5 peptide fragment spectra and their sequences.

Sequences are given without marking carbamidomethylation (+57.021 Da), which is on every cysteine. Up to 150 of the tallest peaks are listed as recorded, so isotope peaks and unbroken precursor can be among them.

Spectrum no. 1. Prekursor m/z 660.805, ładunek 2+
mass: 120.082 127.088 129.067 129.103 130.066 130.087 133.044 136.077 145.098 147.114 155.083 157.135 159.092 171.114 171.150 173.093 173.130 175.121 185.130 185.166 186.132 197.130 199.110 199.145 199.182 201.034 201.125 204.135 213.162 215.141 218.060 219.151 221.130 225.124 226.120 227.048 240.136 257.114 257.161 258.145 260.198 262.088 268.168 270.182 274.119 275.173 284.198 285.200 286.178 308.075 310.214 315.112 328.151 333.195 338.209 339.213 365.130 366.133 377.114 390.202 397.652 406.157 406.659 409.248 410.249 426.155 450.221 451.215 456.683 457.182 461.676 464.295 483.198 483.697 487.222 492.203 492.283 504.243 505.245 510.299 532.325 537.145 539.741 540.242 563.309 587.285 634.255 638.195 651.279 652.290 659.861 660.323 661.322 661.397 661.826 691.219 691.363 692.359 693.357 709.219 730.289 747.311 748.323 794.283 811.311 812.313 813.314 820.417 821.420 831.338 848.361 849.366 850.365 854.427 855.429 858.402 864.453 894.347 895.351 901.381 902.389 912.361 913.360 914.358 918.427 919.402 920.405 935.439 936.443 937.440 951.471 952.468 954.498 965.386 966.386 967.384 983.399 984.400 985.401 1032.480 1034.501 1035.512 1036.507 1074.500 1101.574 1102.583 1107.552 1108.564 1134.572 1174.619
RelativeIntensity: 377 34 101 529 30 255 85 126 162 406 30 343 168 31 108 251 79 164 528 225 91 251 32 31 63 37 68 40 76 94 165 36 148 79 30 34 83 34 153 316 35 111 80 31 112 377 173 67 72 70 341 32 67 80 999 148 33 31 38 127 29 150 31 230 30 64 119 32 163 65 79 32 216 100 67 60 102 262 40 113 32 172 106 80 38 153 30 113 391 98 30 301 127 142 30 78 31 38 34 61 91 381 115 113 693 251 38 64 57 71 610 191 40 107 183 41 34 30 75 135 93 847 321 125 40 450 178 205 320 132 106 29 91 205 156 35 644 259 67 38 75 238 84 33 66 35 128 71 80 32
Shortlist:
1. (pyro)-QIIATCM(ox)NDQK, 99%
Molecular formula: C53H89N15O20S2; Calculated mass: 1319.5850 Da; Source protein: Elongation factor 2 (LOS1, Q9ASR1); Organism: Arabidopsis thaliana
Matched peaks: 129.10 (y1-H2O), 130.09 (y1-NH3), 133.04 (imm. C(cam)), 145.10 (int AT-CO), 147.11 (y1), 155.08 (int AT-H2O), 157.14 (int IA-CO), 173.09 (int AT), 185.13 (int IA), 186.13 (int IA isotope), 197.13 (a2), 225.12 (b2), 257.16 (y2-H2O), 258.15 (y2-NH3), 262.09 (int TC), 268.17 (int IAT-H2O), 275.17 (y2), 286.18 (int IAT), 308.08 (int CM(ox)), 310.21 (a3), 338.21 (b3), 339.21 (b3 isotope), 377.11 (int M(ox)ND), 390.20 (y3), 397.65 (y6-NH3 2+), 406.16 (y6 2+), 406.66 (y6 2+ isotope), 409.25 (b4), 410.25 (b4 isotope), 456.68 (y7 2+), 457.18 (y7 2+ isotope), 483.20 (y8-H2O 2+), 483.70 (y8-H2O 2+ isotope), 487.22 (y4-NH3), 492.20 (y8 2+), 492.28 (b5-H2O), 504.24 (y4), 505.25 (y4 isotope), 510.30 (b5), 537.15 (int CM(ox)ND), 539.74 (y9-H2O 2+), 540.24 (y9-H2O 2+ isotope), 587.29 (y5-CH4SO), 634.26 (y5-NH3), 651.28 (y5), 747.31 (y6-CH4SO), 794.28 (y6-NH3), 811.31 (y6), 812.31 (y6 isotope), 813.31 (y6 2nd isotope), 848.36 (y7-CH4SO), 849.37 (y7-CH4SO isotope), 850.37 (y7-CH4SO 2nd isotope), 894.35 (y7-H2O), 912.36 (y7), 913.36 (y7 isotope), 914.36 (y7 2nd isotope), 919.40 (y8-CH4SO), 920.41 (y8-CH4SO isotope), 965.39 (y8-H2O), 966.39 (y8-H2O isotope), 967.38 (y8-H2O 2nd isotope), 983.40 (y8), 984.40 (y8 isotope), 985.40 (y8 2nd isotope), 1032.48 (y9-CH4SO)

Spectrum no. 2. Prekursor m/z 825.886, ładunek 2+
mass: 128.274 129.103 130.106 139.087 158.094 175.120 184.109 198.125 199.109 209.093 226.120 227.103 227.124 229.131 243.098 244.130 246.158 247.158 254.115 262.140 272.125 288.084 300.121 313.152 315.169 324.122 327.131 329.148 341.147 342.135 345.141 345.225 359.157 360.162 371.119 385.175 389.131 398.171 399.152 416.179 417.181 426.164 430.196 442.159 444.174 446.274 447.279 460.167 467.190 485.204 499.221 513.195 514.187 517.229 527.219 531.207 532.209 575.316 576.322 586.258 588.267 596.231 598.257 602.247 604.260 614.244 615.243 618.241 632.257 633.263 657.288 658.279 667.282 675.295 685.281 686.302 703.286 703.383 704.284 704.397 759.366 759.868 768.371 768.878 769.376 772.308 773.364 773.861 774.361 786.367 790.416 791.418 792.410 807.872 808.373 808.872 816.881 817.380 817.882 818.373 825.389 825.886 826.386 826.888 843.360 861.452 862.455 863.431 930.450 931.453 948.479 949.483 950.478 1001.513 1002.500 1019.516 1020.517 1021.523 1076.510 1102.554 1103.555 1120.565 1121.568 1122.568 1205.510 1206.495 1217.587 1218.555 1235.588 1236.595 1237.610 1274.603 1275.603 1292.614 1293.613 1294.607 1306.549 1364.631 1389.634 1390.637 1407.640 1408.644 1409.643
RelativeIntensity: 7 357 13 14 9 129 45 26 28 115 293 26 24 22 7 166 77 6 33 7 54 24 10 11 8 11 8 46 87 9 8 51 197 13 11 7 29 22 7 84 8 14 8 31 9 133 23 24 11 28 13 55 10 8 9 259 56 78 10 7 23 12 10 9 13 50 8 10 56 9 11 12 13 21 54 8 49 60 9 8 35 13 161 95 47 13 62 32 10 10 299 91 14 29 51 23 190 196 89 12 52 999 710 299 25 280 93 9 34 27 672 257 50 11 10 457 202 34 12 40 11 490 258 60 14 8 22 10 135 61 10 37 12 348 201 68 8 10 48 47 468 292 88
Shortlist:
1. DKDGDTASASQETVAR, 99%
Molecular formula: C64H107N21O30; Calculated mass: 1649.7493 Da
Matched peaks: 158.09 (y1-NH3), 175.12 (y1), 226.12 (b2-H2O), 227.10 (b2-NH3), 227.12 (b2-H2O isotope), 229.13 (y2-NH3), 244.13 (b2), 246.16 (y2), 288.08 (int DGD), 327.13 (int SQE-H2O), 341.15 (b3-H2O), 342.14 (b3-NH3), 345.14 (int SQE), 345.23 (y3), 359.16 (b3), 360.16 (b3 isotope), 389.13 (int DGDT), 398.17 (b4-H2O), 399.15 (b4-NH3), 416.18 (b4), 417.18 (b4 isotope), 446.27 (y4), 447.28 (y4 isotope), 513.20 (b5-H2O), 514.19 (b5-NH3), 531.21 (b5), 532.21 (b5 isotope), 575.32 (y5), 576.32 (y5 isotope), 604.26 (a6), 614.24 (b6-H2O), 615.24 (b6-H2O isotope), 632.26 (b6), 633.26 (b6 isotope), 675.30 (a7), 685.28 (b7-H2O), 703.29 (b7), 703.38 (y6), 704.28 (b7 isotope), 759.37 (y15-H2O 2+), 759.87 (y15-H2O 2+ isotope), 768.37 (y15 2+), 768.88 (y15 2+ isotope), 769.38 (y15 2+ 2nd isotope), 772.31 (b8-H2O), 790.42 (y7), 791.42 (y7 isotope), 816.88 (parent-H2O 2+), 817.38 (parent-H2O 2+ isotope), 817.88 (parent-H2O 2+ 2nd isotope), 825.89 (parent 2+), 826.39 (parent 2+ isotope), 826.89 (parent 2+ 2nd isotope), 843.36 (b9-H2O), 861.45 (y8), 862.46 (y8 isotope), 948.48 (y9), 949.48 (y9 isotope), 950.48 (y9 2nd isotope), 1001.51 (y10-H2O), 1002.50 (y10-NH3), 1019.52 (y10), 1020.52 (y10 isotope), 1021.52 (y10 2nd isotope), 1102.55 (y11-H2O), 1103.56 (y11-H2O isotope), 1120.57 (y11), 1121.57 (y11 isotope), 1122.57 (y11 2nd isotope), 1205.51 (b12), 1217.59 (y12-H2O), 1218.56 (y12-NH3), 1235.59 (y12), 1236.60 (y12 isotope), 1274.60 (y13-H2O), 1275.60 (y13-H2O isotope), 1292.61 (y13), 1293.61 (y13 isotope), 1294.61 (y13 2nd isotope), 1306.55 (b13), 1389.63 (y14-H2O), 1390.64 (y14-H2O isotope), 1407.64 (y14), 1408.64 (y14 isotope), 1409.64 (y14 2nd isotope)

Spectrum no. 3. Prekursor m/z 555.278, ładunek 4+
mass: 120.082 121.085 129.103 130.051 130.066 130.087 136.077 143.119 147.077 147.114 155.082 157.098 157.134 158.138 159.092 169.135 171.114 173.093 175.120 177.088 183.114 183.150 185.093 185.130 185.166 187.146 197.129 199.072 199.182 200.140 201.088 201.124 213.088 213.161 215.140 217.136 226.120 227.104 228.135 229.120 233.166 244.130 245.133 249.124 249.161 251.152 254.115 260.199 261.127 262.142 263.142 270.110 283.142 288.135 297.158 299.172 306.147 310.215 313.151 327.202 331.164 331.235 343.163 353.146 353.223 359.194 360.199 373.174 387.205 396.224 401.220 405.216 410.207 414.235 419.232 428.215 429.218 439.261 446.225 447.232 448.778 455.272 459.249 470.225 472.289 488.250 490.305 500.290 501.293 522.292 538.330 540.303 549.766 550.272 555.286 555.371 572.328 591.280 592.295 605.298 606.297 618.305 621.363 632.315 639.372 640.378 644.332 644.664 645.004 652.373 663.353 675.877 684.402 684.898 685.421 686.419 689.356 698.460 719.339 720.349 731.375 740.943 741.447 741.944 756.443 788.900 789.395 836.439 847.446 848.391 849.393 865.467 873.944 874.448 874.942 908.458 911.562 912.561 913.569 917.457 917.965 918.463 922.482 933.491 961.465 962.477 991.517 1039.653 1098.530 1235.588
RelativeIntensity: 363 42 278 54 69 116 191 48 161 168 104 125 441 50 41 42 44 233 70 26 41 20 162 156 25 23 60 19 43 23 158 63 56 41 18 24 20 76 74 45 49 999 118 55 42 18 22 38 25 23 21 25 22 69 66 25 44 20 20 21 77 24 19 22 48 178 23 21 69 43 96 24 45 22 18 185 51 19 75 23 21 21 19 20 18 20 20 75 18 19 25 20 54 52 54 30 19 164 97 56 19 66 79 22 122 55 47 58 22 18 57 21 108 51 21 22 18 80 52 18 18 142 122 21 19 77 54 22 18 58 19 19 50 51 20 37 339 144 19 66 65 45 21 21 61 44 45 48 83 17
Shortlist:
1. AESPSGIDILHHIESWSPDK, 99%
Molecular formula: C98H148N26O33; Calculated mass: 2217.0702 Da
Matched peaks: 129.10 (y1-H2O), 130.09 (y1-NH3), 147.11 (y1), 159.09 (imm. W), 173.09 (a2), 201.09 (b2), 244.13 (y2-H2O), 245.13 (y2-H2O isotope), 262.14 (y2), 270.11 (b3-H2O), 359.19 (y3), 360.20 (y3 isotope), 373.17 (int SGID), 428.22 (y4-H2O), 429.22 (y4-H2O isotope), 446.23 (y4), 447.23 (y4 isotope), 470.23 (int PSGID), 501.29 (int ILHH), 549.77 (y9 2+), 550.27 (y9 2+ isotope), 618.31 (y10 2+), 632.32 (y5), 644.33 (y17 3+), 644.66 (y17 3+ isotope), 645.00 (y17 3+ 2nd isotope), 719.34 (y6), 720.35 (y6 isotope), 731.38 (y12 2+), 788.90 (y13 2+), 789.40 (y13 2+ isotope), 836.44 (y14-H2O 2+), 848.39 (y7), 849.39 (y7 isotope), 873.94 (y15 2+), 874.45 (y15 2+ isotope), 874.94 (y15 2+ 2nd isotope), 908.46 (y16-H2O 2+), 917.46 (y16 2+), 917.97 (y16 2+ isotope), 918.46 (y16 2+ 2nd isotope), 961.47 (y8), 962.48 (y8 isotope), 1098.53 (y9), 1235.59 (y10)

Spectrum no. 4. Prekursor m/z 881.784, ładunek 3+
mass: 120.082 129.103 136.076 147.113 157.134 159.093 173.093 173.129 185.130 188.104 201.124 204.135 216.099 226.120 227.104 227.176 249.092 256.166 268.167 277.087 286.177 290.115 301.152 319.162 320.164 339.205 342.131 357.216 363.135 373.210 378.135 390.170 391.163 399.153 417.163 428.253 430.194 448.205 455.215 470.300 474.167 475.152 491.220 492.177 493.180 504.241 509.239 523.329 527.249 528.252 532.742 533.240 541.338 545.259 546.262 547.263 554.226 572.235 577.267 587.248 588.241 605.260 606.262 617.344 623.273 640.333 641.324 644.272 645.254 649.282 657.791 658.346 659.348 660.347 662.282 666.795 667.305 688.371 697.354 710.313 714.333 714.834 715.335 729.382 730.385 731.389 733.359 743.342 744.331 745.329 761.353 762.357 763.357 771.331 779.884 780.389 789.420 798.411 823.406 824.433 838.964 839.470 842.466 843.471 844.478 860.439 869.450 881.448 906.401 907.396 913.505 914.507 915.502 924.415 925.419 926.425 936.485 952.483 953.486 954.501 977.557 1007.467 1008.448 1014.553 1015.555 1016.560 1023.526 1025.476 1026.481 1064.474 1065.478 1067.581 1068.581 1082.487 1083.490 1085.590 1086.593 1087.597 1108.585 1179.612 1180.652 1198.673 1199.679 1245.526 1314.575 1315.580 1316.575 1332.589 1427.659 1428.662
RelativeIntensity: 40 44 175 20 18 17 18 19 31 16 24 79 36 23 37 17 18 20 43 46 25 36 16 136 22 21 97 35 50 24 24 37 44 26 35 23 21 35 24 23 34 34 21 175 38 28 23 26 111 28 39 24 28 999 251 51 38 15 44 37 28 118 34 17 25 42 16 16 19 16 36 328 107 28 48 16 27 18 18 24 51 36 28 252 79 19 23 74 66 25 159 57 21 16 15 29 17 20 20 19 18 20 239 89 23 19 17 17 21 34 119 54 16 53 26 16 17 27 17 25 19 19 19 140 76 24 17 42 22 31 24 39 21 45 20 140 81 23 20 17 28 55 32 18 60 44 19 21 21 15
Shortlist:
1. NTM(ox)EIGVYTGYSLLATALALPEDGK, 99%
Molecular formula: C117H187N27O40S; Calculated mass: 2642.3149 Da; Source protein: Caffeoyl-CoA O-methyltransferase 1 (CCOAOMT1, O49499); Organism: Arabidopsis thaliana
Matched peaks: 129.10 (y1-H2O), 136.08 (imm. Y), 147.11 (y1), 157.13 (int LA-CO), 173.09 (int AT), 173.13 (int SL-CO), 185.13 (int LA), 188.10 (a2), 201.12 (int SL), 204.14 (y2), 216.10 (b2), 227.10 (int PE), 227.18 (int LL), 249.09 (int TM(ox)), 256.17 (int ALA), 268.17 (int LAT-H2O), 277.09 (int M(ox)E), 286.18 (int LAT), 301.15 (y3-H2O), 319.16 (y3), 320.16 (int GVY), 342.13 (int PED), 357.22 (int LATA), 363.14 (b3), 378.14 (int TM(ox)E), 390.17 (int M(ox)EI), 399.15 (int PEDG), 430.19 (y4-H2O), 448.21 (y4), 455.22 (int LPED), 474.17 (b4-H2O), 475.15 (b4-NH3), 491.22 (int TM(ox)EI), 492.18 (b4), 493.18 (b4 isotope), 527.25 (y5-H2O), 528.25 (y5-H2O isotope), 545.26 (y5), 546.26 (y5 isotope), 547.26 (y5 2nd isotope), 577.27 (a5), 587.25 (b5-H2O), 588.24 (b5-NH3), 605.26 (b5), 606.26 (b5 isotope), 640.33 (y6-H2O), 641.32 (y6-NH3), 644.27 (b6-H2O), 645.25 (b6-NH3), 658.35 (y6), 659.35 (y6 isotope), 660.35 (y6 2nd isotope), 662.28 (b6), 697.35 (b7-CH4SO), 729.38 (y7), 730.39 (y7 isotope), 731.39 (y7 2nd isotope), 733.36 (a7), 743.34 (b7-H2O), 744.33 (b7-NH3), 745.33 (b7-NH3 isotope), 761.35 (b7), 762.36 (b7 isotope), 763.36 (b7 2nd isotope), 842.47 (y8), 843.47 (y8 isotope), 844.48 (y8 2nd isotope), 906.40 (b8-H2O), 907.40 (b8-NH3), 913.51 (y9), 914.51 (y9 isotope), 924.42 (b8), 925.42 (b8 isotope), 926.43 (b8 2nd isotope), 1007.47 (b9-H2O), 1008.45 (b9-NH3), 1014.55 (y10), 1015.56 (y10 isotope), 1016.56 (y10 2nd isotope), 1025.48 (b9), 1026.48 (b9 isotope), 1064.47 (b10-H2O), 1065.48 (b10-H2O isotope), 1067.58 (y11-H2O), 1068.58 (y11-H2O isotope), 1082.49 (b10), 1083.49 (b10 isotope), 1085.59 (y11), 1086.59 (y11 isotope), 1087.60 (y11 2nd isotope), 1180.65 (y12-H2O), 1198.67 (y12), 1199.68 (y12 isotope), 1314.58 (b12-H2O), 1315.58 (b12-H2O isotope), 1316.58 (b12-H2O 2nd isotope), 1332.59 (b12), 1427.66 (b13-H2O), 1428.66 (b13-H2O isotope)

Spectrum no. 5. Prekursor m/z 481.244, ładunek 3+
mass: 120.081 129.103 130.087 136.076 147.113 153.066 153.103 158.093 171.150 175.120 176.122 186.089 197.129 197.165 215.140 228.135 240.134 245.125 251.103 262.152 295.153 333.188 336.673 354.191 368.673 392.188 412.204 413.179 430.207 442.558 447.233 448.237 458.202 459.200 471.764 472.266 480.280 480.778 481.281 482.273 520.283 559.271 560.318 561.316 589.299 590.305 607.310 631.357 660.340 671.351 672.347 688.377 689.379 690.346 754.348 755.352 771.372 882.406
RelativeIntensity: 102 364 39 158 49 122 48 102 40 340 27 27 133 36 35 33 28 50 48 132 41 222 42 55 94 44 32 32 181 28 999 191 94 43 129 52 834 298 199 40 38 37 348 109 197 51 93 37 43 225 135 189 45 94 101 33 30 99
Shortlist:
1. KIDYSM(ox)QLNASR, 99%
Molecular formula: C60H100N18O21S; Calculated mass: 1440.7031 Da
Matched peaks: 136.08 (imm. Y), 158.09 (y1-NH3), 175.12 (y1), 176.12 (y1 isotope), 186.09 (int NA), 228.14 (int LN), 245.13 (y2-NH3), 251.10 (int YS), 262.15 (y2), 295.15 (b5-H2O 2+), 333.19 (y3), 368.67 (b6-H2O 2+), 430.21 (y4-NH3), 447.23 (y4), 448.24 (y4 isotope), 520.28 (b4), 560.32 (y5), 561.32 (y5 isotope), 589.30 (b5-H2O), 590.31 (b5-H2O isotope), 607.31 (b5), 671.35 (y6-NH3), 688.38 (y6), 689.38 (y6 isotope), 690.35 (b6-CH4SO), 754.35 (b6), 755.35 (b6 isotope), 882.41 (b7)

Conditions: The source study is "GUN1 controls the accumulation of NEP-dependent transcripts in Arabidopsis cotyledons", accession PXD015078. Source organism: Arabidopsis thaliana. The enzyme used for digestion was trypsin. Acquisition instrument: Q Exactive.